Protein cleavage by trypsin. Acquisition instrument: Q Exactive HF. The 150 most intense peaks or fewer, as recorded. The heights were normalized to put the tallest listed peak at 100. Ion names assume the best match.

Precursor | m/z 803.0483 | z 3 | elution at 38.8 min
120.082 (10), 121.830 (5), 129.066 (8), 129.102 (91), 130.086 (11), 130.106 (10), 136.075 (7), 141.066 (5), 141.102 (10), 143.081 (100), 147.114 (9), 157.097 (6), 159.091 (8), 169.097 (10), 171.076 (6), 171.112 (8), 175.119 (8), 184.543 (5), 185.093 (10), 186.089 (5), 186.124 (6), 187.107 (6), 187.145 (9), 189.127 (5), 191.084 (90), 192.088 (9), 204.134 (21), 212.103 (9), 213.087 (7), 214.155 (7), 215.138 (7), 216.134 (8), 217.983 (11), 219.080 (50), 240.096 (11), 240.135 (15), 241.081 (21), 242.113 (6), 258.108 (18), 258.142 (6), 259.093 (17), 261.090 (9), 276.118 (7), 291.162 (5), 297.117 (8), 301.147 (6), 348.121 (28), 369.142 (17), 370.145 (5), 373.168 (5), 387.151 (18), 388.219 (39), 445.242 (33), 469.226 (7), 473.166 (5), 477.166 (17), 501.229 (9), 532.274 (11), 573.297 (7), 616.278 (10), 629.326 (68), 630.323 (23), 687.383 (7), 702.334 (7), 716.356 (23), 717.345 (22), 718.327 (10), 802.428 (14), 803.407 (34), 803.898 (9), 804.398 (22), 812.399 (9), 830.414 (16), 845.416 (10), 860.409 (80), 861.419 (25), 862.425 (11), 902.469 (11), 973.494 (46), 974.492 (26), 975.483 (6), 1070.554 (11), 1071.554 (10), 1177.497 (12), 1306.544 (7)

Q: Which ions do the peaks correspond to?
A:
ion	m/z
y1+ +K	147.114
y2+ +G	204.134
y3+ +S	291.162
y4+ +P	388.219
y5+ +G	445.242
y6+ +S	532.274
y7+ +P	629.326
y8+ +S	716.356
y10+ +GS	860.409
y11+ +L	973.494
y17++	845.416
b2+ +SM	219.080
b3+ +E	348.121
b4+ +E	477.166
b10+	1177.497
b11+ +E	1306.544
y1-H2O+	129.102
y1-NH3+	130.086
y2-H2O+	186.124
y2-NH3+	187.107
a2+	191.084
int. SP-CO	157.097
int. LG	171.112
int. SP	185.093
int. SK	216.134
int. EQ-H2O	240.096
int. KE-H2O	240.135
int. EE-H2O	241.081
int. PSG	242.113
int. EQ	258.108
int. KE	258.142
int. EE	259.093
int. ME	261.090
int. EEQ-H2O	369.142
int. EEQ	387.151
y1-H2O+ M+1	130.106
a2+ M+1	192.088
int. EEQ-H2O M+1	370.145
y7+ M+1	630.323
y10+ M+1	861.419
y10+ M+2	862.425
y11+ M+1	974.492

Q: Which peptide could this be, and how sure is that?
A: SMEEQLSKEDEKLGSSPSGPSGK, probability 99%

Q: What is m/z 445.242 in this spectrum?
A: The ion y5+ accounts for m/z 445.242: the last 5 residues (GPSGK), charge 1+.

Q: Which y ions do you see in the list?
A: y1, y2, y3, y4, y5, y6, y7, y8, y10, y11 and y17.

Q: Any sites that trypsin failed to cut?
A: Cleavage did not occur after K8 and K12; the total is 2.